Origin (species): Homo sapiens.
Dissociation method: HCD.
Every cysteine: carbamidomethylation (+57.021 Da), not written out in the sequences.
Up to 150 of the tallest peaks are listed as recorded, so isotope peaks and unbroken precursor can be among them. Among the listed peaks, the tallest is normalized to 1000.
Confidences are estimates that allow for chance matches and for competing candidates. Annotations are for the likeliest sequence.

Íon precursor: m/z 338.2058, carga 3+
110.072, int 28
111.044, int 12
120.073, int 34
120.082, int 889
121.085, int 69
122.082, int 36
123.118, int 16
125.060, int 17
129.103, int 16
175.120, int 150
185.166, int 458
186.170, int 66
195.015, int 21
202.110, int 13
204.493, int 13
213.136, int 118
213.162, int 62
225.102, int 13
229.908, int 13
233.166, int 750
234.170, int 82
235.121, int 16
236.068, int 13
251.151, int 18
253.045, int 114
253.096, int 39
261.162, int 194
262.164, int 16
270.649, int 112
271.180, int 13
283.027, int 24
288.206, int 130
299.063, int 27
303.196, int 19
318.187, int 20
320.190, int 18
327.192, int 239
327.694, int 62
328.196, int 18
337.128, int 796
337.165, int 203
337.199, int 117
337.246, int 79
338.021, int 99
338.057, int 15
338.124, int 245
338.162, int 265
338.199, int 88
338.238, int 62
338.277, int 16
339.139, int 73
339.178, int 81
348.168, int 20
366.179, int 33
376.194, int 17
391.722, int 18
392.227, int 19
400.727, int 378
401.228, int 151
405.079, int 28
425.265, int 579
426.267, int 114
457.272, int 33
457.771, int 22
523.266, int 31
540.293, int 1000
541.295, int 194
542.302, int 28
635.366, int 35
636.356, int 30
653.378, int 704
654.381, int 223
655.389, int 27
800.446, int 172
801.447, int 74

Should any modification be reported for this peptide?
No, none.

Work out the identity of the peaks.
y1 +R	175.120
y2 +I	288.206
y3 +H	425.265
y3++	213.136
y4 +D	540.293
y4++	270.649
y5 +L	653.378
y5++	327.192
y6 +F	800.446
y6++	400.727
y7++ +L	457.272
b2 +VL	213.162
y2-NH3	271.180
y4-NH3	523.266
y5-H2O	635.366
y5-NH3	636.356
y5-H2O++	318.187
y6-H2O++	391.722
a2	185.166
int DH-CO	225.102
int LF-CO	233.166
int HI	251.151
int DH	253.096
int LF	261.162
int LDH	366.179
immonium H	110.072
immonium F	120.082
immonium F isotope	121.085
a2 isotope	186.170
int LF-CO isotope	234.170
int LF isotope	262.164
y5++ isotope	327.694
y5++ 2nd isotope	328.196
y6++ isotope	401.228
y3 isotope	426.267
y7++ isotope	457.771
y4 isotope	541.295
y4 2nd isotope	542.302
y5 isotope	654.381
y5 2nd isotope	655.389
y6 isotope	801.447

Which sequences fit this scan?
VLFLDHIR
Match confidence: 99%
Could also be: none

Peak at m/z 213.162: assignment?
The peak at m/z 213.162 is b2: the first 2 residues (VL), charge 1+.

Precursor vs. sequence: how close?
The m/z calculates to 338.2028, so the error is +8.9 ppm.

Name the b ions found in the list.
b2.